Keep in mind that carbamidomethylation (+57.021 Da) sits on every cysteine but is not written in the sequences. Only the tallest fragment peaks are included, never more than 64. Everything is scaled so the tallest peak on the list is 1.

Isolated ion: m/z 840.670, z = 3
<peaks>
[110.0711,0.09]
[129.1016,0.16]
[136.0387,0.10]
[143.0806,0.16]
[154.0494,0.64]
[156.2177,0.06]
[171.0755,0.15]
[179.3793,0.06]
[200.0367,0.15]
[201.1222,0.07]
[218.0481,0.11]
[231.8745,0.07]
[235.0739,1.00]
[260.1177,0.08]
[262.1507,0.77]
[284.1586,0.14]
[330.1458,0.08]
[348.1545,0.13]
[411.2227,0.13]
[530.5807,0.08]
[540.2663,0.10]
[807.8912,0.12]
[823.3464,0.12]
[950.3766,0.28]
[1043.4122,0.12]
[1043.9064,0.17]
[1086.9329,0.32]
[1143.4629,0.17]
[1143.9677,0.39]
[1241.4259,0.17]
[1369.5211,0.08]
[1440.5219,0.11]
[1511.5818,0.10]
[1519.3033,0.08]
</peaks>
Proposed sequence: SM[Oxidation]LSGESSTLAAQHCCYDEDSR - 90%
Formula: C98H154N30O42S3 | Theoretical neutral mass: 2518.9999 Da | Backbone bonds with an ion: 8 of 21 | Source protein: Isthmin-2 (ISM2, Q6H9L7) | Position in protein: 478-499 | Taxon: Homo sapiens | Neutral mass: 2518.988 Da
Peak assignments: immonium H at 110.0711, internal AA at 143.0806, b2-CH4SO at 171.0755, internal LS at 201.1222, b2 at 235.0739, y2 at 262.1507, b3-CH4SO at 284.1586, b3-H2O at 330.1458, b3 at 348.1545, b17++ at 950.3766, y18++ at 1043.4122, y18++ isotope at 1043.9064, y19++ at 1086.9329, y20++ at 1143.4629, y20++ isotope at 1143.9677, y9 at 1241.4259, y11 at 1440.5219, y12 at 1511.5818

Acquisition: Source species: Homo sapiens. Sample details: material: urine; clinical group: healthy; extract: protein fraction (ultrafiltration retentate, digested); fraction: fraction 6; method: LC-MS/MS, Q Exactive. MS/MS fragmentation: HCD.